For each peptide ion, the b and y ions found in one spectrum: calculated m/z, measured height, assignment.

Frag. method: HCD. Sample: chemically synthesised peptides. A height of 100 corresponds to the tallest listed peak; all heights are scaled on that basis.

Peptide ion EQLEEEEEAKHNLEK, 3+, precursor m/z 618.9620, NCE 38
{640.341, 100}(y5) {147.113, 72}(y1) {503.282, 54}(y4) {258.108, 51}(b2) {276.155, 44}(y2) {839.473, 44}(y7)
{768.436, 38}(y6) {678.326, 31}(y11 2+) {968.516, 30}(y8) {742.847, 26}(y12 2+) {389.239, 25}(y3) {613.804, 23}(y10 2+)
{1097.559, 20}(y9) {1226.601, 15}(y10) {549.283, 11}(y9 2+) {799.389, 11}(y13 2+) {420.240, 10}(y7 2+) {1355.644, 10}(y11)
{371.193, 3}(b3) {484.762, 3}(y8 2+) {790.365, 3}(b13 2+)

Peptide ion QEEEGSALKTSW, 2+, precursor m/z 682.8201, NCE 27
{849.446, 100}(y8) {205.097, 93}(y1) {521.272, 86}(y4) {1107.532, 62}(y10) {292.129, 59}(y2) {258.108, 55}(b2)
{634.356, 53}(y5) {705.393, 51}(y6) {978.489, 47}(y9) {792.425, 35}(y7) {387.151, 26}(b3) {393.177, 20}(y3)
{580.775, 13}(b11 2+) {1160.543, 13}(b11) {844.368, 12}(b8) {516.194, 11}(b4) {1073.511, 10}(b10) {1236.574, 9}(y11)
{972.463, 8}(b9) {731.284, 7}(b7) {537.259, 5}(b10 2+) {660.247, 4}(b6) {489.748, 3}(y9 2+) {573.215, 2}(b5)

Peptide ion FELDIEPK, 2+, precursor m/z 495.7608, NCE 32
{244.166, 100}(y2) {714.403, 64}(y6) {277.118, 53}(b2) {601.319, 23}(y5) {843.446, 19}(y7) {486.292, 18}(y4)
{373.208, 7}(y3) {147.113, 5}(y1) {505.229, 3}(b4) {390.202, 2}(b3)

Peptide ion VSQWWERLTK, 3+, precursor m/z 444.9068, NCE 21
{617.322, 100}(y9 2+) {573.806, 37}(y8 2+) {509.777, 16}(y7 2+) {187.108, 9}(b2) {416.737, 4}(y6 2+) {832.468, 2}(y6)

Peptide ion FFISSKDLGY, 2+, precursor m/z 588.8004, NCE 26
{882.457, 100}(y8) {295.144, 81}(b2) {769.373, 80}(y7) {682.341, 17}(y6) {239.103, 11}(y2) {182.081, 10}(y1)
{1029.525, 10}(y9) {408.228, 9}(b3) {938.498, 9}(b8) {995.520, 7}(b9) {441.732, 6}(y8 2+) {595.309, 6}(y5)
{495.260, 3}(b4) {825.414, 3}(b7) {515.266, 2}(y9 2+)

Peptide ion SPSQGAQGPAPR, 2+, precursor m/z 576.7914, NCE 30
{753.400, 100}(y8) {968.491, 55}(y10) {497.283, 48}(y5) {533.275, 48}(y11 2+) {185.092, 35}(b2) {625.342, 31}(y6)
{881.459, 30}(y9) {696.379, 22}(y7) {272.172, 19}(y2) {440.262, 17}(y4) {400.183, 14}(b4) {272.124, 9}(b3)
{484.749, 9}(y10 2+) {528.241, 6}(b6) {656.300, 6}(b7) {441.233, 5}(y9 2+) {457.204, 5}(b5) {175.119, 3}(y1)
{343.209, 2}(y3) {713.321, 2}(b8) {978.464, 2}(b11)